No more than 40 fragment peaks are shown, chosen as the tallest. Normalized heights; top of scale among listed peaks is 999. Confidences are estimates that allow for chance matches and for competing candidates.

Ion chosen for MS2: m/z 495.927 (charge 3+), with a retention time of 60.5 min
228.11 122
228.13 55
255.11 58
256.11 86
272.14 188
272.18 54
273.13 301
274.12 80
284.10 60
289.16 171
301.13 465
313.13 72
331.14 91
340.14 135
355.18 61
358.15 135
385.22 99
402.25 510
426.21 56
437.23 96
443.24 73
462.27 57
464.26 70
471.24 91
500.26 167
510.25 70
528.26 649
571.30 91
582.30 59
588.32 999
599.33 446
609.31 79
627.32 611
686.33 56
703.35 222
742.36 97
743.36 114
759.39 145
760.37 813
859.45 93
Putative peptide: HYGLGVVGN[+0.9840]WLNR - 99%
Mods: deamidation on N9 | Calculated monoisotopic mass: 1484.7524 Da | Share of listed intensity explained: 83% | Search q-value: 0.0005 | Protein match: Inactive rhomboid protein 2 (RHBDF2, Q6PJF5) | Location: 368-380 | Measured neutral mass: 1484.759 Da | Order taken from the database: H1-Y2, N12-R13
Annotated peaks:
y4: 588.32
y6: 760.37
b5: 528.26
b6: 627.32
y3: 402.25
b2: 301.13
a6: 599.33
a2: 273.13
y5: 703.35
y2-NH3: 272.14
y2: 289.16
a5: 500.26
b3: 358.15
b3-H2O: 340.14
y3-NH3: 385.22
y7: 859.45
y4-NH3: 571.30
b4: 471.24
b6-H2O: 609.31
a4: 443.24
b5-H2O: 510.25
y5-NH3: 686.33
int(LN): 228.13

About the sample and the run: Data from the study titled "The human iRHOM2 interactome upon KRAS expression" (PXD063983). The sample material stems from Homo sapiens. The digesting enzyme was trypsin. Instrument and fragmentation method: Q Exactive, HCD.